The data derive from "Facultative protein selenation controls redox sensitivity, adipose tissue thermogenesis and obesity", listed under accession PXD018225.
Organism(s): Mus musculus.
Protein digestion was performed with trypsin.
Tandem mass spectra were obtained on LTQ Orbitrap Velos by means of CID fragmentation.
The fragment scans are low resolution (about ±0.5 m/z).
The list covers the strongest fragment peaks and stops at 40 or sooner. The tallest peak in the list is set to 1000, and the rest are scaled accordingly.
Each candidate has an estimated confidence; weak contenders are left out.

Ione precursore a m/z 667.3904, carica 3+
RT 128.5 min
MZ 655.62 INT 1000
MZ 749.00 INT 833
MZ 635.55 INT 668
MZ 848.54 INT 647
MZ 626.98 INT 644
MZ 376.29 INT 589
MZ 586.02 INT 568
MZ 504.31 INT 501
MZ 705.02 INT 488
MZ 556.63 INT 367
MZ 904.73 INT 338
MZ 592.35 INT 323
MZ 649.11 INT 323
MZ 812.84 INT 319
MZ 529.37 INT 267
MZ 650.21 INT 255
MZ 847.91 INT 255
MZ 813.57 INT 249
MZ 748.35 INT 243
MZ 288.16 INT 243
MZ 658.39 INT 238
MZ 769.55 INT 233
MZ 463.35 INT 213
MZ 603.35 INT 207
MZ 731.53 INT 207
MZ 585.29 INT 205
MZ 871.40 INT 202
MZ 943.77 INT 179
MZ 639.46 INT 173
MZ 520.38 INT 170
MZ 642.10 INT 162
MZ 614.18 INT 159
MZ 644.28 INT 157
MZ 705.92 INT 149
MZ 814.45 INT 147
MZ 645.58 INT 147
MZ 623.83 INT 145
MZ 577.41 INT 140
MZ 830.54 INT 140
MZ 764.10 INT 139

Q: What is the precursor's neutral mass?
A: Neutral mass = 3 × (m/z − 1.00728) = 1999.149 Da.

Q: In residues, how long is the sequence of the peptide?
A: 13 amino acid residues.

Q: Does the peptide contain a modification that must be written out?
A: Yes, the peptide is modified: a TMT 6/10/11-plex tag on the N-terminus, N-ethylmaleimide on C2 and a TMT 6/10/11-plex tag on K13.

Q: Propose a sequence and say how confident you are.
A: [TMT6plex]-LC[Nethylmaleimide]LELLNVGVESK[TMT6plex] (confidence 0.99)

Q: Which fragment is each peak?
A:
655.62 b9²⁺
626.98 b8²⁺
376.29 y1
705.02 b10²⁺
592.35 y3
812.84 b12²⁺
748.35 y5
769.55 b11²⁺
463.35 y2
731.53 y5-NH3
520.38 b6²⁺
577.41 b7²⁺
830.54 y6-NH3